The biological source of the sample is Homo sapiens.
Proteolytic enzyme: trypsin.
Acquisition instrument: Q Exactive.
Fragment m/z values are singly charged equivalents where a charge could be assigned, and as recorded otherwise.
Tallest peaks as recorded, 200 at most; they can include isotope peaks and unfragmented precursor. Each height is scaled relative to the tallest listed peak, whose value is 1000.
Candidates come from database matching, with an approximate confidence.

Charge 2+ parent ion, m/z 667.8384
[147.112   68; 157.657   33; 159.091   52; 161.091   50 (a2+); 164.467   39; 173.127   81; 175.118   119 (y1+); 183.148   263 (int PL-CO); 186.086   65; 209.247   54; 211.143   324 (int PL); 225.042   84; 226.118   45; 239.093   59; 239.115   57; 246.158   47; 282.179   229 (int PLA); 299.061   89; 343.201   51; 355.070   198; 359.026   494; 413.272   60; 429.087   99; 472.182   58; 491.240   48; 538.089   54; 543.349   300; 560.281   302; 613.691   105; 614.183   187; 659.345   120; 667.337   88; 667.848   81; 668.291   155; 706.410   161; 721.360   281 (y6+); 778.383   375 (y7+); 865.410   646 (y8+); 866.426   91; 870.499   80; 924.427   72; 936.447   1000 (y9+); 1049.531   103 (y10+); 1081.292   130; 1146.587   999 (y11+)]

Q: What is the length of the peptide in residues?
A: 13 residues long.

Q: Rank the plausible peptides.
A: STPLASGPSSFQR
Chance of being right: 0.99

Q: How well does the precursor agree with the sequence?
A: Against the calculated m/z of 667.8386, the error is -0.3 ppm.